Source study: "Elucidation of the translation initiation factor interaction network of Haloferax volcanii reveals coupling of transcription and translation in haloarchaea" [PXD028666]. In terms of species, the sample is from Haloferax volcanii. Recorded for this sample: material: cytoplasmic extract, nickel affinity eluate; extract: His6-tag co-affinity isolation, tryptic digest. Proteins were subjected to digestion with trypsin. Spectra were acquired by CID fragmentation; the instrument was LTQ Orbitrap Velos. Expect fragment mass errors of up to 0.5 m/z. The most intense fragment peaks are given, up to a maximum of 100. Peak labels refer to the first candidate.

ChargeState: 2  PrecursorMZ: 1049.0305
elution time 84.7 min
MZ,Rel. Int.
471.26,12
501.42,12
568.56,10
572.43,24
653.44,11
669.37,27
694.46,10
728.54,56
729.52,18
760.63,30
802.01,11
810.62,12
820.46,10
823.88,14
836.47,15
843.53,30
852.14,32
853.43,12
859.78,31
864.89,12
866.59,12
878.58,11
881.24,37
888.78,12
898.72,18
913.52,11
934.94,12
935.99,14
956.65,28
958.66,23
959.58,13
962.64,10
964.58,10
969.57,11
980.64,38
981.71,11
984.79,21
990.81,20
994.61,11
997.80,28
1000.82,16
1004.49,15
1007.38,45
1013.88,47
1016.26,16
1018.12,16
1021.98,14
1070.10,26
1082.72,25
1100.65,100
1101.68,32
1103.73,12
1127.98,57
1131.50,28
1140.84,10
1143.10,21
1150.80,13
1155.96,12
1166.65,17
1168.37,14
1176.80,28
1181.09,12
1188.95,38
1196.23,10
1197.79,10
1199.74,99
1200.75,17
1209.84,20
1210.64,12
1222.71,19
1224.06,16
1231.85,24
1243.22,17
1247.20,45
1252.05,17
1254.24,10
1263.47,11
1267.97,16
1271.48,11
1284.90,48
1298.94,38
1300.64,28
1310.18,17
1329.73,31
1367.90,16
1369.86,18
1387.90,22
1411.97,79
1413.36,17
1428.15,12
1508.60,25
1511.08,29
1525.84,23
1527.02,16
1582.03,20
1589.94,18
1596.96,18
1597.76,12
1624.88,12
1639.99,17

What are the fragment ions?
* 501.42 = y4
* 572.43 = y5
* 728.54 = y7
* 843.53 = y8
* 958.66 = y9
* 1100.65 = y11
* 1199.74 = y12
* 1298.94 = y13
* 1411.97 = y14
* 1511.08 = y15
* 1582.03 = y16
* 898.72 = b9
* 997.80 = b10
* 1369.86 = b14
* 1525.84 = b16
* 1596.96 = b17
* 1082.72 = y11-H2O
* 669.37 = b7-NH3
* 729.52 = y7+i
* 959.58 = y9+i
* 1101.68 = y11+i
* 1200.75 = y12+i
* 1527.02 = b16+i
* 1597.76 = b17+i

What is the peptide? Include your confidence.
SQADNAVLVVAADDGVAPQTR, confident

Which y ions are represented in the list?
y4, y5, y7, y8, y9, y11, y12, y13, y14, y15 and y16.